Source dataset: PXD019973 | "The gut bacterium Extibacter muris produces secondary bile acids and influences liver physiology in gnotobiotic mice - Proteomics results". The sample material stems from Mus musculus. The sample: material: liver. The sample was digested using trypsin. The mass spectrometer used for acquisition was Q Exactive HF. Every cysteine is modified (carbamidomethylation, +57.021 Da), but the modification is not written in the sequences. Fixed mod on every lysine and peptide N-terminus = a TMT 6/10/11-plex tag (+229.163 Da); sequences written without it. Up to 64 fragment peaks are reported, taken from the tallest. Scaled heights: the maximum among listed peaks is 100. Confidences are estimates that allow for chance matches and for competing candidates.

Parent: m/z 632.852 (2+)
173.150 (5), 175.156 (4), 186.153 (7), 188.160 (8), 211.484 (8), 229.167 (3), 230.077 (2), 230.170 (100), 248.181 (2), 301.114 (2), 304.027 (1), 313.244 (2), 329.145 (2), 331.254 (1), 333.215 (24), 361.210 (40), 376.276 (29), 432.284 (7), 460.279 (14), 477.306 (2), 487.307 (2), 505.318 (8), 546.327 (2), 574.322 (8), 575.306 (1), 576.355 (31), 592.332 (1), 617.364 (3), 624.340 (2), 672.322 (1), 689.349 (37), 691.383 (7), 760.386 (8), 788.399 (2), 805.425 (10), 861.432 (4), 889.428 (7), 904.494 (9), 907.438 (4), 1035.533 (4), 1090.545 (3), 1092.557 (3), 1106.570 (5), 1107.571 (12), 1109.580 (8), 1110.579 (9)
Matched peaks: 376.276 y1 +K, 505.318 y2 +E, 576.355 y3 +A, 691.383 y4 +D, 805.425 y5 +N, 904.494 y6 +V, 361.210 b1 +M, 460.279 b2 +V, 574.322 b3 +N, 689.349 b4 +D, 760.386 b5 +A, 889.428 b6 +E, 487.307 y2-H2O, 788.399 y5-NH3, 672.322 b4-NH3, 333.215 a1, 432.284 a2, 546.327 a3, 861.432 a6, 624.340 precursor-NH3^2, 230.077 internal-ND, 301.114 internal-NDA, 329.145 internal-VND, 230.170 whole tag
Best candidate: MVNDAEK, probability 99%
PTMs: only the fixed ones
Intensity explained: 79%
Bond coverage: 6 of 6
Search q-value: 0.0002
Source protein: Endoplasmic reticulum chaperone BiP (Hspa5, P20029)
Protein's organism: Mus musculus
Observed mass: 1263.689 Da